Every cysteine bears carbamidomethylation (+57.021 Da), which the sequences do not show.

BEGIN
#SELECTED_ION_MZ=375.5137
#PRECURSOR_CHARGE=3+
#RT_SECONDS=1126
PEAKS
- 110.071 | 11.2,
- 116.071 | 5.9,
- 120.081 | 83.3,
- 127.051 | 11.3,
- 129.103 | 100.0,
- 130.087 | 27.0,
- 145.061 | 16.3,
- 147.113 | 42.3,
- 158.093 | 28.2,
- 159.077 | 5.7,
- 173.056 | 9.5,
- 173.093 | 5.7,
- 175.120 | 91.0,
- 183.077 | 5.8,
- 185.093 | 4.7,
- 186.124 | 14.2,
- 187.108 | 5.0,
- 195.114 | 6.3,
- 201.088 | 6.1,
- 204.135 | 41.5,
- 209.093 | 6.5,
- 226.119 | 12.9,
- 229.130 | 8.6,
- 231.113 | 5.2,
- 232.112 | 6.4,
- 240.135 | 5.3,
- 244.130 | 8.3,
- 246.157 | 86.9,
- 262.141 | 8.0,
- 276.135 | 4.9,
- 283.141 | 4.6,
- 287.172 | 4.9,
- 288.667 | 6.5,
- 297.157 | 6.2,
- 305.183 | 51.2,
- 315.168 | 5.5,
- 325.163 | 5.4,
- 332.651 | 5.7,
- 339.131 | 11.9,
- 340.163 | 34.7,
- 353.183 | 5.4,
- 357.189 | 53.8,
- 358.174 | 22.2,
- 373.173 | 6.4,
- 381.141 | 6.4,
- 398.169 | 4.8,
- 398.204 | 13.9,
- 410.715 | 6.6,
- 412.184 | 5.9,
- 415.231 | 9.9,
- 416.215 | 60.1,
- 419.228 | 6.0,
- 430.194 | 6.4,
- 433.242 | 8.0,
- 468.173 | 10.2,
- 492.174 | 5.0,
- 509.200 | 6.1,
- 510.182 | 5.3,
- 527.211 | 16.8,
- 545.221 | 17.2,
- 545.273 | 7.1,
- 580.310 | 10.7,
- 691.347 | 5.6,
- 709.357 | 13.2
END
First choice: N[Deamidated]GDKEFQTGK
Match probability: 0.99
Other contenders: none
PTMs: deamidation on N1
Formula: C47H73N13O19
Calculated mass: 1123.5146 Da
Matched intensity: 50%
Cleavages seen: 8 of 9
Order taken from the database: N1-G2
Peaks accounted for:
mz,ion
120.081,immonium F
129.103,y(1)-H2O
130.087,y(1)-NH3
145.061,a(2)
147.113,y(1)
173.056,b(2)
186.124,y(2)-H2O
187.108,y(2)-NH3
204.135,y(2)
287.172,y(3)-H2O
305.183,y(3)
373.173,internal DKE
398.169,b(4)-H2O
410.715,y(7)-NH3²⁺
415.231,y(4)-H2O
416.215,y(4)-NH3
419.228,y(7)²⁺
430.194,internal GDKE
433.242,y(4)
527.211,b(5)-H2O
545.221,b(5)
580.310,y(5)
691.347,y(6)-H2O
709.357,y(6)

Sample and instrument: The origin of the sample is Homo sapiens. Cleavage enzyme: trypsin. Method used for fragmentation: HCD.